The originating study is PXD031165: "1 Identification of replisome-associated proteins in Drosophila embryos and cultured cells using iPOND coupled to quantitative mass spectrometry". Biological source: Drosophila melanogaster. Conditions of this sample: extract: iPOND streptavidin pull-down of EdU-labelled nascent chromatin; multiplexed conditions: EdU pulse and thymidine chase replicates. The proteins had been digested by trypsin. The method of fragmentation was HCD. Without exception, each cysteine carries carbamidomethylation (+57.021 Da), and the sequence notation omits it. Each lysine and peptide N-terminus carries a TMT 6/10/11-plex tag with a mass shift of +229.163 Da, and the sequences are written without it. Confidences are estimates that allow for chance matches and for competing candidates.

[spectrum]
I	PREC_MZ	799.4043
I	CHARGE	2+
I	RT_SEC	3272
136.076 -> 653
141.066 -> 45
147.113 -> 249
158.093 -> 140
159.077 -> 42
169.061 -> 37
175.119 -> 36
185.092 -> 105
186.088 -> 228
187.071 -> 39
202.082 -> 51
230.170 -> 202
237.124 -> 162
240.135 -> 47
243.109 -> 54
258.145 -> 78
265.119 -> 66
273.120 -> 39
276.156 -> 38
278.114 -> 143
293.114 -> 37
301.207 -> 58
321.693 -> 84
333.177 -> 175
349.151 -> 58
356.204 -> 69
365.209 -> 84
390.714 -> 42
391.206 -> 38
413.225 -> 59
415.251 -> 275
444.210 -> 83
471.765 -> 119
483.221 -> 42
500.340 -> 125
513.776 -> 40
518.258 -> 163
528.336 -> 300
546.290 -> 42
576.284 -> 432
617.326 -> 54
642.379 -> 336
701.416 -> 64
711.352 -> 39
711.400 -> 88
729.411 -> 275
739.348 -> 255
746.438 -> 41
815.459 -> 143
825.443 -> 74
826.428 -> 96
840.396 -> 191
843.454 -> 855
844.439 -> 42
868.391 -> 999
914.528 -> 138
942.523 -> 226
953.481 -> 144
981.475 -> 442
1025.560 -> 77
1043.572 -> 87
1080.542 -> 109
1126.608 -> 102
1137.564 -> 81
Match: ANINSNVTTYNAS (confidence 99%)
Bonds covered: 8 of 12 | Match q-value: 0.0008 | Specificity: one end was not made by the enzyme
Labelled peaks:
ion	m/z
Y immonium	136.076
y2-H2O	159.077
intact tag	230.170
y3-H2O	273.120
b1	301.207
YNA internal	349.151
b2	415.251
a3	500.340
b3	528.336
b4	642.379
a5	701.416
b5-H2O	711.400
b5	729.411
a6	815.459
b6-H2O	825.443
b6-NH3	826.428
b6	843.454
a7	914.528
b7	942.523
b8-H2O	1025.560
b8	1043.572
b9-H2O	1126.608